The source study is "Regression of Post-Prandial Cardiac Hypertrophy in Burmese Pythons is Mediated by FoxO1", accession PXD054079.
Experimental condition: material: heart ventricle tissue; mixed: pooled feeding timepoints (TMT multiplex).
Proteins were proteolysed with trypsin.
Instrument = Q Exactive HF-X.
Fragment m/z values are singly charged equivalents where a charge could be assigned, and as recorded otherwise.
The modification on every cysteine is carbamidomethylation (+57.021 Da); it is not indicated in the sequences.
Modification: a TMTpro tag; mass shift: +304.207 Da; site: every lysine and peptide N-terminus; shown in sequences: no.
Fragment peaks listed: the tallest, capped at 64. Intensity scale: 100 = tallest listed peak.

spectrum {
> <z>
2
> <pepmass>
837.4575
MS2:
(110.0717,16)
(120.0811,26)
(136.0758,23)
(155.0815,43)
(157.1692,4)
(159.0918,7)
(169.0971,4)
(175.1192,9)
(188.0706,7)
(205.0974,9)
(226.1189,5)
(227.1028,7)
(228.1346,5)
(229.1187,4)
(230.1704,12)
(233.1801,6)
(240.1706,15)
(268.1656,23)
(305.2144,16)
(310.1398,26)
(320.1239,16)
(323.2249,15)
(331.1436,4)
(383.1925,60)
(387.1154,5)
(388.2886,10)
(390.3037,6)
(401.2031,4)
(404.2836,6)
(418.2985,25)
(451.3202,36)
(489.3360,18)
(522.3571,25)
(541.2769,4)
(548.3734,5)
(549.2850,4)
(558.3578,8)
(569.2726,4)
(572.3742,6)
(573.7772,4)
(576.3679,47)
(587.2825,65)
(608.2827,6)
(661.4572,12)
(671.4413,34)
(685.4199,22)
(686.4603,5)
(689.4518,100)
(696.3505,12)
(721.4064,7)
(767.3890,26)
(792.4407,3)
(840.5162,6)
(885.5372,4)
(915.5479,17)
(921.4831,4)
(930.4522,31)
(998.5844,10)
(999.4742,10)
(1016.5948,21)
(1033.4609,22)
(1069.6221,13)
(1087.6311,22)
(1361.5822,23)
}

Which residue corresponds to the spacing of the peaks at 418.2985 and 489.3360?
Delta = 71.0375; match: alanine (A) (residue mass 71.0371).

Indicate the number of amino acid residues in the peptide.
13 residues in total.

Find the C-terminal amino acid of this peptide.
W = tryptophan.

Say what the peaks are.
y1 +W 205.0974, y2 +D 320.1239, y5 +PGI 587.2825, b1 +L 418.2985, b2 +A 489.3360, b3 +S 576.3679, b4 +L 689.4518, b6 +PE 915.5479, b7 +T 1016.5948, b8 +A 1087.6311, y5-H2O 569.2726, b3-H2O 558.3578, b4-H2O 671.4413, b7-H2O 998.5844, b8-H2O 1069.6221, a1 390.3037, a3 548.3734, a4 661.4572, int(PG) 155.0815, int(AP) 169.0971, int(APG) 226.1189, int(PE) 227.1028, int(ID) 229.1187, int(PGI) 268.1656, int(PGID) 383.1925, imm. W 159.0918, tag ion 305.2144

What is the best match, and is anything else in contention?
LASLPETAPGIDW (confidence 99%)

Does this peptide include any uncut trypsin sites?
None were missed.